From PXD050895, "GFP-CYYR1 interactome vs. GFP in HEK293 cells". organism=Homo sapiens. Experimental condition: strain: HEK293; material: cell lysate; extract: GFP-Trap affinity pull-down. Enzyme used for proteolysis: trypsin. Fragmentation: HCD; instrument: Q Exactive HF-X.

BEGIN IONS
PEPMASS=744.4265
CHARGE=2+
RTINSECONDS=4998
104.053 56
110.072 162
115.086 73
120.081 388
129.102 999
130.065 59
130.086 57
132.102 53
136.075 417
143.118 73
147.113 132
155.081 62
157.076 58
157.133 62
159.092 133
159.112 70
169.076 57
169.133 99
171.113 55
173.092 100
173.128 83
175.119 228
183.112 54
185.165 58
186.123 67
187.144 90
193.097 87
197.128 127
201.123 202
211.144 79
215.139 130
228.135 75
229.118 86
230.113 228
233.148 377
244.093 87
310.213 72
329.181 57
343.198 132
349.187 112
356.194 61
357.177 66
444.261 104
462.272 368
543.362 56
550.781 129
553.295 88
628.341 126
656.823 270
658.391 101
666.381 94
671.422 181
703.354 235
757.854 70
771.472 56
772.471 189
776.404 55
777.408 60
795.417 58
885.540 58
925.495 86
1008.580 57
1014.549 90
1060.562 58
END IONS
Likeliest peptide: GYKIPVIENLGATL
Match confidence: 99%
Also possible: -
Modifications: none | Chemical formula: C69H114N16O20 | Bonds covered: 7 of 13 | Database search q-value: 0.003 | From protein: U2 small nuclear ribonucleoprotein A' (SNRPA1, P09661) | Location: 28-41 | Species: Homo sapiens | Neutral mass: 1486.838 Da | Specificity: one end was not made by the enzyme | Stretches of unproven order: G1-K3, P5-V6, E8-N9, L10-A12
Peak annotations: 132.102 [y1] | 233.148 [y2] | 349.187 [b3] | 462.272 [b4] | 658.391 [b6] | 771.472 [b7] | 1014.549 [b9] | 215.139 [y2-H2O] | 343.198 [y4-H2O] | 1008.580 [y10-H2O] | 444.261 [b4-H2O] | 193.097 [a2] | 230.113 [internal GAT] | 310.213 [internal IPV] | 356.194 [internal NLGA] | 357.177 [internal IEN] | 553.295 [internal PVIEN] | 666.381 [internal PVIENL] | 136.075 [imm. Y]